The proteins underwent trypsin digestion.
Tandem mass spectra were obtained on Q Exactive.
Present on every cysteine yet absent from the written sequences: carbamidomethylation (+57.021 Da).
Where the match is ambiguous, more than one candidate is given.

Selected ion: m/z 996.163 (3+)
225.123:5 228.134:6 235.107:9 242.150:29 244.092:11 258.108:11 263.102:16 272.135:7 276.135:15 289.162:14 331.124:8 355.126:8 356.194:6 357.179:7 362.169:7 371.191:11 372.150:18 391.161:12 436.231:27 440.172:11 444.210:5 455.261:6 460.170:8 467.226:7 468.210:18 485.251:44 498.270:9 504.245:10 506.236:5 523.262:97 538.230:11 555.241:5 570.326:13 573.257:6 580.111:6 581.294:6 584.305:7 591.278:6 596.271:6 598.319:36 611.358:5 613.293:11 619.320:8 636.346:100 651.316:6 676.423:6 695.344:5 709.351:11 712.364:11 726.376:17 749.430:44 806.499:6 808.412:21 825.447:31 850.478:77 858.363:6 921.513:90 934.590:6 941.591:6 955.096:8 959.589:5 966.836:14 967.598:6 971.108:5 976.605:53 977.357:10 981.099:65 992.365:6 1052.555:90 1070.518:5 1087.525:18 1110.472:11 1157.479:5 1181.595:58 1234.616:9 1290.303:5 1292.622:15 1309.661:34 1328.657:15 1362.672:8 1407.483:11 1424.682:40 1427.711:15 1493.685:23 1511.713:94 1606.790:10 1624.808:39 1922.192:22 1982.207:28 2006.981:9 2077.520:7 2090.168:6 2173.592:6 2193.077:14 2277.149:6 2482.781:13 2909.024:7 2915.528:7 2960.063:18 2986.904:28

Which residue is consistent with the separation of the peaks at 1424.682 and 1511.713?
Between the peaks lies a gap of 87.031, matching serine (S), for which the residue mass is 87.032.

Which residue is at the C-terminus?
It is arginine (R).

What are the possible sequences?
IQENIQVFDFQLSDQEMATILSFNR
Certainty: 99%
Could also be: -

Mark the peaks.
b2-NH3	225.123
int. NI	228.134
int. SF	235.107
b2	242.150
int. EN	244.092
int. QE	258.108
int. FD	263.102
y2-NH3	272.135
int. FQ	276.135
y2	289.162
int. SDQ	331.124
int. NIQ	356.194
int. ENI	357.179
int. VFD	362.169
b3	371.191
int. QEN	372.150
int. DFQ	391.161
y3	436.231
int. QLSD	444.210
int. NIQV	455.261
int. SDQE	460.170
b4-H2O	467.226
b4-NH3	468.210
int. DFQL	504.245
y4-NH3	506.236
y4	523.262
int. FDFQ	538.230
a5	570.326
b5-NH3	581.294
b5	598.319
y5-NH3	619.320
y5	636.346
b6-NH3	709.351
b6	726.376
y6	749.430
b7-NH3	808.412
b7	825.447
y7	850.478
y8	921.513
y9	1052.555
b9-NH3	1070.518
y10	1181.595
b10	1234.616
y11-NH3	1292.622
y11	1309.661
b11	1362.672
y12	1424.682
y13	1511.713
y14-H2O	1606.790
y14	1624.808